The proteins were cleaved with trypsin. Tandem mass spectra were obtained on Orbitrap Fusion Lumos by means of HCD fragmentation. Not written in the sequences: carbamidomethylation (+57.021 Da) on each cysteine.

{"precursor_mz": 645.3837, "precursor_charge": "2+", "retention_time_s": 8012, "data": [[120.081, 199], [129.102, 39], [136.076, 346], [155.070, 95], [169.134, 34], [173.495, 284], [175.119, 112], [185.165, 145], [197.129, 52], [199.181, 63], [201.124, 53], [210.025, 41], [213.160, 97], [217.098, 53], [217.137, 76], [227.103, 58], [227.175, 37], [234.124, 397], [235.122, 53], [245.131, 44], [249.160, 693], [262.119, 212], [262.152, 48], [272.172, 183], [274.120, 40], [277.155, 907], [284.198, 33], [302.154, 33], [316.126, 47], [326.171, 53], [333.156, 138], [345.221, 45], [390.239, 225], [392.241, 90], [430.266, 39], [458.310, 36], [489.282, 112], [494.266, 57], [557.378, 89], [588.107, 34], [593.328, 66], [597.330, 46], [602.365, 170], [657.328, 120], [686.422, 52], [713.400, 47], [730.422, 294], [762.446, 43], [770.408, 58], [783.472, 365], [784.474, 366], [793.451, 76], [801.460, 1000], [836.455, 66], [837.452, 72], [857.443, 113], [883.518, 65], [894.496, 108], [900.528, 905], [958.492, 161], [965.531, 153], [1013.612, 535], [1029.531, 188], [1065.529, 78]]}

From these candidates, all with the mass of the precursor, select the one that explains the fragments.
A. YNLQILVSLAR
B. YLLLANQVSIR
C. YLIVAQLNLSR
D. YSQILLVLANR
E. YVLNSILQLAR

Option C: YLIVAQLNLSR.

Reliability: near certain, 99%
Matched peaks:
- 136.076: Imm-Y
- 175.119: y1
- 185.165: internal IV-CO
- 199.181: internal LI-CO
- 201.124: internal LS
- 213.160: internal IV
- 227.175: internal LI
- 249.160: a2
- 262.152: y2
- 277.155: b2
- 284.198: internal IVA
- 390.239: b3
- 489.282: y4
- 602.365: y5
- 713.400: y6-NH3
- 730.422: y6
- 783.472: b7-H2O
- 784.474: b7-H2O 13C
- 801.460: y7
- 900.528: y8
- 1013.612: y9
Likely also present: NFATSLYSM[+15.9949]IK [z=2] - b2 262.119, b3 333.156, y4 494.266, y5 657.328, y6 770.408, y7 857.443, y8 958.492, y9 1029.531